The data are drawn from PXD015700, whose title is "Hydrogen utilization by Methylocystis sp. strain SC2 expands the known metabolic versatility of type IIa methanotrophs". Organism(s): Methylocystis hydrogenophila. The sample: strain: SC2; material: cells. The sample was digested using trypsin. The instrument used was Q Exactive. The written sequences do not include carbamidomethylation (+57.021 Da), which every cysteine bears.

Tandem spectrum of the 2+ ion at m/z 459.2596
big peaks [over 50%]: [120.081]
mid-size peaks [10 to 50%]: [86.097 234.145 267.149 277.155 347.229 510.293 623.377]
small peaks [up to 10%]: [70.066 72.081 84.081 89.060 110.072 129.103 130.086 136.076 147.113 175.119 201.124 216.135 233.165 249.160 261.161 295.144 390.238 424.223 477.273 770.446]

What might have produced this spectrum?
FFLYISK (prob. 0.99)

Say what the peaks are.
120.081 [imm(F)], 267.149 [a2], 234.145 [y2], 623.377 [y5], 86.097 [imm(L/I)], 277.155 [int(LY)], 347.229 [y3], 510.293 [y4], 770.446 [y6], 295.144 [b2], 249.160 [int(LY-CO)], 424.223 [int(FLY)], 129.103 [y1-H2O], 147.113 [y1], 261.161 [int(FL)], 216.135 [y2-H2O], 136.076 [imm(Y)], 84.081 [imm(K-NH3)], 233.165 [int(FL-CO)], 477.273 [int(LYIS)], 390.238 [int(LYI)], 130.086 [y1-NH3], 201.124 [int(IS)]

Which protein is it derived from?
Polyphosphate kinase-2-related domain-containing protein (LMG27198_29510, A0A9W6GVT9, Methylocystis echinoides), residues 169 to 175 (shared; other genes: 2).

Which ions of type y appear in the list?
y1, y2, y3, y4, y5 and y6.